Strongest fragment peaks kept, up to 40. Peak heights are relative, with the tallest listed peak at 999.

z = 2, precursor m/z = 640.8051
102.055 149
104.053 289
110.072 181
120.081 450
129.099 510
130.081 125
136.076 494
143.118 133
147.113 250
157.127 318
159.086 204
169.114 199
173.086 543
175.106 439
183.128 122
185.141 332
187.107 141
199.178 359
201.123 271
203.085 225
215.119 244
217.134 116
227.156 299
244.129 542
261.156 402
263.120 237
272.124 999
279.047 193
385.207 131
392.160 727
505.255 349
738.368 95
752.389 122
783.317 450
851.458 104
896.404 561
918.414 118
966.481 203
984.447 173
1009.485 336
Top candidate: DGVILC[Methylthio]ELMNK [near certain, 99%]
Modifications: methylthio (MMTS) blocking on C6
Chemical formula: C53H93N13O17S3
Precursor error: -1.4 ppm
Explained intensity: 44%
Bonds covered: 5 of 10
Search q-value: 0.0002
Organism: Gallus gallus
Residues the ladder does not order: D1-V3, C6-M9
Peak assignments:
  147.113 y1
  261.156 y2
  783.317 y6
  392.160 y6++
  896.404 y7
  1009.485 y8
  505.255 y8++
  272.124 b3
  385.207 b4
  244.129 a3
  279.047 int C[Methylthio]E
  102.055 imm E
  104.053 imm M

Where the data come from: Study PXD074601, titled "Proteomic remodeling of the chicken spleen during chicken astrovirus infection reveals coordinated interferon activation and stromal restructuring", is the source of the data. The sample was taken from Gallus gallus. Recorded for this sample: strain: specific-pathogen-free White Leghorn; material: spleen; time: 4 days post-infection. Peptides were generated by digestion with trypsin. Acquired on Q Exactive.